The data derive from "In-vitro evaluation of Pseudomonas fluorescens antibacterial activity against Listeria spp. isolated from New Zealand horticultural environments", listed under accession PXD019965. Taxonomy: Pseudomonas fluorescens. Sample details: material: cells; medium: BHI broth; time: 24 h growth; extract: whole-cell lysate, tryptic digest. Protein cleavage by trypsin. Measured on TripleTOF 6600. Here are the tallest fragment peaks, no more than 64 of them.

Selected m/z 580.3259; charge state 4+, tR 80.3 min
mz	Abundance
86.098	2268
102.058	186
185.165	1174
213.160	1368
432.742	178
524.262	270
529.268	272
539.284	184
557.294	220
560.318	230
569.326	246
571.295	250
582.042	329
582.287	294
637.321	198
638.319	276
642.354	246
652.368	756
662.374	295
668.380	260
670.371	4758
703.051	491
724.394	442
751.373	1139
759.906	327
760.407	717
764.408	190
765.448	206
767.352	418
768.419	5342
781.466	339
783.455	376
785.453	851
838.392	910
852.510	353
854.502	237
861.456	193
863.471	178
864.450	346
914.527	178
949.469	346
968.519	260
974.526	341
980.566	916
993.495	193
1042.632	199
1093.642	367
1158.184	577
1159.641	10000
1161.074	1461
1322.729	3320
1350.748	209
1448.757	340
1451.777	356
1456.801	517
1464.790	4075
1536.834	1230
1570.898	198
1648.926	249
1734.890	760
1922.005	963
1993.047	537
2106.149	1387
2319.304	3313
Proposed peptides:
1) IVIAGDTLANEQIQALHDRLK | 99%
Modified residues: none | Calculated mass: 2317.2754 Da | Backbone bonds with an ion: 13 of 20 | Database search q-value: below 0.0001 | Precursor neutral mass: 2317.274 Da | Order not fixed by the main ion series: I1-V2, G5-D6, E11-Q12, H17-K21
Identified fragments:
- 86.098: imm L/I
- 185.165: a2
- 213.160: b2
- 569.326: b6
- 652.368: b7-18
- 668.380: y5
- 670.371: b7
- 724.394: y12-17(2+)
- 759.906: y13-17(2+)
- 765.448: b8-18
- 768.419: y13(2+)
- 781.466: y6
- 783.455: b8
- 852.510: y7
- 854.502: b9
- 980.566: y8
- 1093.642: y9
- 1159.641: precursor(2+)
- 1350.748: y11
- 1448.757: b14-18
- 1464.790: y12
- 1648.926: y14
- 1922.005: y17
- 1993.047: y18
- 2106.149: y19